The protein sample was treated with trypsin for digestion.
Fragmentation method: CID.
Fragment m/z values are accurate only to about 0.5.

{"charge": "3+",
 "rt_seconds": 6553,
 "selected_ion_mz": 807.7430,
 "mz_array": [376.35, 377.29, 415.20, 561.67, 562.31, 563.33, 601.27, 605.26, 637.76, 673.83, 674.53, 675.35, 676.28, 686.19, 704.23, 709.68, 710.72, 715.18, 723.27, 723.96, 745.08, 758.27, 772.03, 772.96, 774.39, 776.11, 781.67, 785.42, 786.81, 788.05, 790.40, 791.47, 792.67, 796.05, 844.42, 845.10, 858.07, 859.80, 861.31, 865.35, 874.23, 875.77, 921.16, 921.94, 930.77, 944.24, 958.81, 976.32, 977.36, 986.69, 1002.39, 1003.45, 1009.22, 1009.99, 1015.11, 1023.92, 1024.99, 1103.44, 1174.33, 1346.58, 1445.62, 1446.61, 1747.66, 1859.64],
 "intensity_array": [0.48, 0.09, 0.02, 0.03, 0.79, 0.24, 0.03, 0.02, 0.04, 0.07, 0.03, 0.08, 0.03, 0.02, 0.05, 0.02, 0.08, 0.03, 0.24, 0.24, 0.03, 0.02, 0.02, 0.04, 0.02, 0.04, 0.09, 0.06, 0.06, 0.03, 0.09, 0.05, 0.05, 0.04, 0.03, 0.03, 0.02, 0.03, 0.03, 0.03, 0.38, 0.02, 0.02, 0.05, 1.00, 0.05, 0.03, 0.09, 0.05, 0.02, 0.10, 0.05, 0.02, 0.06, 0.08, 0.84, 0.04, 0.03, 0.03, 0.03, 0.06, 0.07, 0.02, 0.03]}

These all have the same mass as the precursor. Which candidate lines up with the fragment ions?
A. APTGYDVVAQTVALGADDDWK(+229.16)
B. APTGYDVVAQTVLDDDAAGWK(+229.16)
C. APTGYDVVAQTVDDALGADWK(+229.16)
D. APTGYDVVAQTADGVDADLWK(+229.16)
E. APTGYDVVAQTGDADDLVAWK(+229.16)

Candidate D.

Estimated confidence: confident
Peak identities: 930.77: b19++, 1023.92: b20++, 562.31: y2, 376.35: y1, 874.23: b18++ or b9, 563.33: y2 M+1, 723.27: b15++, 1002.39: b10, 790.40: y4, 976.32: y6, 377.29: y1 M+1, 675.35: y3, 673.83: b14++, 1446.61: b15 M+1, 1445.62: b15, 977.36: y6 M+1, 704.23: b7, 1003.45: b10 M+1, 791.47: y4 M+1, 861.31: y5, 844.42: y5-NH3, 1103.44: b11, 1346.58: b14, 774.39: y12++, 605.26: b6, 686.19: b7-H2O